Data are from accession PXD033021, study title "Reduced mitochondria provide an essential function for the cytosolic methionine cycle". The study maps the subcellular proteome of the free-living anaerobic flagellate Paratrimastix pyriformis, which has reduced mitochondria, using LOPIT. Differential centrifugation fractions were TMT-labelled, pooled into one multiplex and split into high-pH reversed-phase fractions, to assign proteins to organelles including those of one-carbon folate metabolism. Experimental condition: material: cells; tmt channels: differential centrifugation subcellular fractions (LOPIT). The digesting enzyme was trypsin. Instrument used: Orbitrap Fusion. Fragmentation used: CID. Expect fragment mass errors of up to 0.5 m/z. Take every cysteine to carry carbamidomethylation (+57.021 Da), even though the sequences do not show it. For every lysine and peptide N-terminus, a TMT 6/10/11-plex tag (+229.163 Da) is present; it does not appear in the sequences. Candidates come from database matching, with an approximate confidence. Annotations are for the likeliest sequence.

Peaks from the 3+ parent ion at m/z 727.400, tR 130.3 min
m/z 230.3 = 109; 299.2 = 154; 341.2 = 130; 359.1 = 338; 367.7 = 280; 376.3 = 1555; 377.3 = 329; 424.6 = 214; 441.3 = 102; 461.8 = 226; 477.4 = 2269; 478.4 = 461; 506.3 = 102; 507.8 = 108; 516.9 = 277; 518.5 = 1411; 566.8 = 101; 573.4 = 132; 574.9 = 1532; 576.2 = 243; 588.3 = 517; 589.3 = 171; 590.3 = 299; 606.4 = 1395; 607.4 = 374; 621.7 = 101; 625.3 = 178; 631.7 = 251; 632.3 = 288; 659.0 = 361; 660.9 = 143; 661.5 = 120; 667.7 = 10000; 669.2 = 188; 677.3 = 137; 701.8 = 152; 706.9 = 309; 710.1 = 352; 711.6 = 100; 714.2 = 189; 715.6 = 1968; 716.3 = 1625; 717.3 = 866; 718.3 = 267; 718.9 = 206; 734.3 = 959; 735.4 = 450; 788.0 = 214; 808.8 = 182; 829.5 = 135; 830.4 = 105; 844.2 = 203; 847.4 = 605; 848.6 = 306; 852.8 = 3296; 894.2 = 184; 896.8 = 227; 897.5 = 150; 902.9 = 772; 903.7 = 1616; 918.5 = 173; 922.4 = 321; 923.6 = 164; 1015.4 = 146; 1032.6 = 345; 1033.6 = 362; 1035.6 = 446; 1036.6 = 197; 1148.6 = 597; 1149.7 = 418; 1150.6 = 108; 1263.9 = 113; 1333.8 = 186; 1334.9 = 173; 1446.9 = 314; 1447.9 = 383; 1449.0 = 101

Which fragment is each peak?
376.3 (y1) | 477.4 (y2) | 606.4 (y3) | 734.3 (y4) | 367.7 (y4^2) | 847.4 (y5) | 1032.6 (y7) | 516.9 (y7^2) | 590.3 (b4) | 922.4 (b7) | 1035.6 (b8) | 518.5 (b8^2) | 1148.6 (b9) | 574.9 (b9^2) | 667.7 (b11^2) | 1446.9 (b12) | 788.0 (b13^2) | 852.8 (b14^2) | 902.9 (b15^2) | 588.3 (y3-H2O) | 716.3 (y4-H2O) | 377.3 (y1 iso1) | 478.4 (y2 iso1) | 589.3 (y3-H2O iso1) | 607.4 (y3 iso1) | 717.3 (y4-H2O iso1) | 735.4 (y4 iso1) | 848.6 (y5 iso1) | 1036.6 (b8 iso1) | 1149.7 (b9 iso1)

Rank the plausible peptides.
{"GTMASMNLINAIQETK": "very strong"}

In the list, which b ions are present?
b4, b7, b8, b9, b11, b12, b13, b14 and b15.

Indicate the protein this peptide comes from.
Mercury methyltransferase HgcAB (PAPYR_7512, A0ABQ8UI74), residues 105 to 120.

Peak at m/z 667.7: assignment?
The signal at m/z 667.7 is annotated b11^2: the first 11 residues (GTMASMNLINA), charge 2+.